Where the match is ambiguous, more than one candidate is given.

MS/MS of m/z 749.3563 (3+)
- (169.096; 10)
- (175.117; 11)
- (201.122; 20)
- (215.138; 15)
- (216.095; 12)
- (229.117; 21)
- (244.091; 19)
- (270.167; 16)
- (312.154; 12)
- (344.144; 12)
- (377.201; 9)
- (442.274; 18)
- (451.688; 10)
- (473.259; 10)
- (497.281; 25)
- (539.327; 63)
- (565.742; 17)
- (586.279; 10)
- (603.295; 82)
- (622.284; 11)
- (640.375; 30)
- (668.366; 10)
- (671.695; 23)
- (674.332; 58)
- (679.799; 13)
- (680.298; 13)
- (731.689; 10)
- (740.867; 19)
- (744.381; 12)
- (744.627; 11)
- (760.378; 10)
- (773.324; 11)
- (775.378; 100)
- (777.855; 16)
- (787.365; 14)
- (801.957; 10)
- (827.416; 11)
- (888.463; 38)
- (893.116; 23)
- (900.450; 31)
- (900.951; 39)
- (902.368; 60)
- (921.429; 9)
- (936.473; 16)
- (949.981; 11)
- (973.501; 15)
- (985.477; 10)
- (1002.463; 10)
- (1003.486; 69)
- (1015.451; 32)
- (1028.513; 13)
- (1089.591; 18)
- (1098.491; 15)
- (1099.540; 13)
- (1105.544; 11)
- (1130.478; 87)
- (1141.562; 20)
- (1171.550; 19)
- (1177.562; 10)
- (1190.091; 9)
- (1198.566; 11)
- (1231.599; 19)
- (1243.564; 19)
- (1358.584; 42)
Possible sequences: {"K(+57.02)AEEEEEIDIDLTAPETEK": 0.15, "KAEEEE(+57.02)EIDIDLTAPETEK": 0.15, "KAEE(+57.02)EEEIDIDLTAPETEK": 0.15, "KAEEE(+57.02)EEIDIDLTAPETEK": 0.15, "another sequence or form": 0.40}
Ion assignments, assuming the first:
169.096  internal-AP
201.122  internal-ID-CO
215.138  internal-LT
229.117  internal-ID
344.144  internal-DID
377.201  y(3)
451.688  b(7)^2+
565.742  b(9)^2+
603.295  y(5)
622.284  b(10)^2+
674.332  y(6)
679.799  b(11)^2+
680.298  b(11)^2+ 13C
773.324  b(6)
775.378  y(7)
777.855  b(13)-H2O^2+
888.463  y(8)
902.368  b(7)
985.477  y(9)-H2O
1003.486  y(9)
1015.451  b(8)
1099.540  y(10)-NH3
1130.478  b(9)
1231.599  y(11)
1243.564  b(10)
1358.584  b(11)

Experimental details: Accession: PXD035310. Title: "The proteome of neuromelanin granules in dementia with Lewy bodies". The sample under study is from Homo sapiens. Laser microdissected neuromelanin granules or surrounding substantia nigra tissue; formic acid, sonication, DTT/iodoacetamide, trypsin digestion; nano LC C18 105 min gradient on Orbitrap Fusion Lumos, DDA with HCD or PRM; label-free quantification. Digest: trypsin. Spectra were acquired by HCD fragmentation; the instrument was Orbitrap Fusion Lumos.